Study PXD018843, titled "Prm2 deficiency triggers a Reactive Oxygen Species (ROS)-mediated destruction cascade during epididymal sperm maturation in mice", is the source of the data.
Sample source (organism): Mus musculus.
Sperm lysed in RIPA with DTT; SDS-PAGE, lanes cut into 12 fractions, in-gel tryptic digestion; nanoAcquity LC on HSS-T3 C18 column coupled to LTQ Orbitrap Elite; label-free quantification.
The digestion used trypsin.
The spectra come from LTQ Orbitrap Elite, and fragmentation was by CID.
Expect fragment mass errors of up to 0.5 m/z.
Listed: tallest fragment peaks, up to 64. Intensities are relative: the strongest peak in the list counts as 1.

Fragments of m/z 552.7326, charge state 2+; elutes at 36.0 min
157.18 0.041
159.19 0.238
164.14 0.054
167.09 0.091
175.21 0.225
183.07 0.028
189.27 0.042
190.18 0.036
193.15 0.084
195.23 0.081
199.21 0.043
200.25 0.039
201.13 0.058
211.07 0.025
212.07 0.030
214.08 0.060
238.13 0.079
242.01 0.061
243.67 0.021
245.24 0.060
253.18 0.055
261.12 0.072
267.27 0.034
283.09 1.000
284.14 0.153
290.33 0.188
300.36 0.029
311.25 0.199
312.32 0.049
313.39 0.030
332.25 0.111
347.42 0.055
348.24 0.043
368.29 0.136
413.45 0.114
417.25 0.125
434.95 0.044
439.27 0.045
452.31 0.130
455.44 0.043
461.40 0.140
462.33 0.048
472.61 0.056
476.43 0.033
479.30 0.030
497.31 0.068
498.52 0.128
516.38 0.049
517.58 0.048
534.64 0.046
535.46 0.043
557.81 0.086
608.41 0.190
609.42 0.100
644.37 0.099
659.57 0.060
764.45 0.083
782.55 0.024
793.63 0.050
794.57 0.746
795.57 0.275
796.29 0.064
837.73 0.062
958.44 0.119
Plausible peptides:
- YFWM[Oxidation]NGDR, probability 0.99
Chemical formula: C50H65N13O14S
Calculated monoisotopic mass: 1103.4495 Da
Mass error: +1.1 ppm
Matched intensity: 54%
Bond coverage: 6 of 7
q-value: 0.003
Protein match: Clusterin (Clu, Q06890)
Residues: 150-157
Measured neutral mass: 1103.451 Da
Peptide ends: one end was not made by the enzyme
Peak labels: 175.21 y1, 290.33 y2, 347.42 y3, 461.40 y4, 608.41 y5, 794.57 y6, 311.25 b2, 497.31 b3, 644.37 b4, 157.18 y1-H2O, 479.30 b3-H2O, 283.09 a2, 159.19 W immonium, 462.33 y4+i, 609.42 y5+i, 795.57 y6+i